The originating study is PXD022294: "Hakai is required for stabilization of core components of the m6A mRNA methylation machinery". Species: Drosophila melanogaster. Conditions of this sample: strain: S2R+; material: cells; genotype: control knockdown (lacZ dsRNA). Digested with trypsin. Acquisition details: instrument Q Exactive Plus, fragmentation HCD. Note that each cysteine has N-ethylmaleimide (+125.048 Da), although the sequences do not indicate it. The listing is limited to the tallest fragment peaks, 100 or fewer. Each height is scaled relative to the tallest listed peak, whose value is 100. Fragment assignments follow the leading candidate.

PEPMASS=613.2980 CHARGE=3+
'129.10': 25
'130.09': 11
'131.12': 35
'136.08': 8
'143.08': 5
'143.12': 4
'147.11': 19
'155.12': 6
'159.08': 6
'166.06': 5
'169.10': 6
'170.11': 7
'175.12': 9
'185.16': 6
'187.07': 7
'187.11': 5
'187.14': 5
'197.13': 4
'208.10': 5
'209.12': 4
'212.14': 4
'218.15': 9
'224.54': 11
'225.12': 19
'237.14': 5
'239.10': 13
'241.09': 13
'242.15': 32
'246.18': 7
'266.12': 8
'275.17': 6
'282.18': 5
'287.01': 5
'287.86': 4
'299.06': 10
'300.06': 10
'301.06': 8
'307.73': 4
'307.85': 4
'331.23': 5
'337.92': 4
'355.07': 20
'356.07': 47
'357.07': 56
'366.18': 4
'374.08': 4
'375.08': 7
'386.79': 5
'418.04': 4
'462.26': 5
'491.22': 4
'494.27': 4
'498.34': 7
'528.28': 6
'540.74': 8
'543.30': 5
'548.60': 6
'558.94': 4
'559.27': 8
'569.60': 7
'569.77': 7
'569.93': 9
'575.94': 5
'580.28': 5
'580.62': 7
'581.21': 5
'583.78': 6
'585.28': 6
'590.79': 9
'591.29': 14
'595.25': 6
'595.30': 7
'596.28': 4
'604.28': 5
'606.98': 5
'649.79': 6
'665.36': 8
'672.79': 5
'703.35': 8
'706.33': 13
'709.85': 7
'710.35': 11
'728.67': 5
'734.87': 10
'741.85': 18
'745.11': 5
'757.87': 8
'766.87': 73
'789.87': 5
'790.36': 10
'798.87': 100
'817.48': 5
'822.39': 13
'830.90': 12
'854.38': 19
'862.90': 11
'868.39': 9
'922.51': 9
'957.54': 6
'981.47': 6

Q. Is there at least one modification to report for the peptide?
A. Yep: oxidation on M8 and oxidation on M13.

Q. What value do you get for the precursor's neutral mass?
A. M = (m/z − 1.00728) × 3 = 1836.872 Da.

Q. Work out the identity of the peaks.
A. 147.11 (y1 +K) | 246.18 (y2 +V) | 494.27 (y4 +TM(ox)) | 649.79 (y10(2+)) | 706.33 (y11(2+) +L) | 741.85 (y12(2+) +A) | 798.87 (y13(2+) +N) | 862.90 (y14(2+) +Q) | 242.15 (b2 +LQ) | 129.10 (y1-H2O) | 130.09 (y1-NH3) | 709.85 (y12-CH4SO(2+)) | 766.87 (y13-CH4SO(2+)) | 789.87 (y13-H2O(2+)) | 790.36 (y13-NH3(2+)) | 830.90 (y14-CH4SO(2+)) | 854.38 (y14-NH3(2+)) | 225.12 (b2-NH3) | 710.35 (y12-CH4SO(2+) isotope)

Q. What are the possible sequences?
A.
1) LQNALRDM(ox)EEQTM(ox)VK	99%